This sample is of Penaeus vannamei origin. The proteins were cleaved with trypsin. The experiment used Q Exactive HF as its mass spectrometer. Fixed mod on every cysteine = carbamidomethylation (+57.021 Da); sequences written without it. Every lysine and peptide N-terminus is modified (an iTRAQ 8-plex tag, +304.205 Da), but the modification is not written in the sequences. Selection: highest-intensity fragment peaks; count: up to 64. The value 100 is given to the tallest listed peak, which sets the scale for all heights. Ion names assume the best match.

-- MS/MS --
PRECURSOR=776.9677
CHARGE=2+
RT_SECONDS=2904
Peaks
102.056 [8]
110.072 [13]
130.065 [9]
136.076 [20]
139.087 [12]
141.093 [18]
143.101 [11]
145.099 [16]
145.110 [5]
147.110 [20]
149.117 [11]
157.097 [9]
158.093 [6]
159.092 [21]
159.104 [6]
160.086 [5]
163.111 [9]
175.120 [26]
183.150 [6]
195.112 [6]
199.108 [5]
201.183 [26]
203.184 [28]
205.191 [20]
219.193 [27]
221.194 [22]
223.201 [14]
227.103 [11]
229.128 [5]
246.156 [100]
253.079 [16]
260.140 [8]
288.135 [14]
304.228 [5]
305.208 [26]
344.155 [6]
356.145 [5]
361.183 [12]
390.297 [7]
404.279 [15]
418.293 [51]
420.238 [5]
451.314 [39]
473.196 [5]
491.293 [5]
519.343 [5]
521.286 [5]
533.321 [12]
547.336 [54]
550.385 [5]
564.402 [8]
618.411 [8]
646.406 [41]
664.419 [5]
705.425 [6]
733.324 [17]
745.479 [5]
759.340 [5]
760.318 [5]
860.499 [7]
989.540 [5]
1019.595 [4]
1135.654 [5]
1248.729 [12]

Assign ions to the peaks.
m/z 451.314: y1
m/z 564.402: y2
m/z 1135.654: y7
m/z 418.293: b1
m/z 547.336: b2
m/z 646.406: b3
m/z 745.479: b4
m/z 860.499: b5
m/z 989.540: b6
m/z 390.297: a1
m/z 519.343: a2
m/z 618.411: a3
m/z 102.056: imm. E

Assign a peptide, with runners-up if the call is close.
{"LEVVDELK": "99%"}

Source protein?
Sulfatase N-terminal domain-containing protein (C7M84_002983, A0A3R7MJF1), residues 305 to 312.

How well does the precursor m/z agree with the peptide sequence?
The expected m/z is 776.9739, making the error -8.0 ppm.

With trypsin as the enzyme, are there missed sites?
No missed cleavages.

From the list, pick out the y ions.
y1, y2 and y7.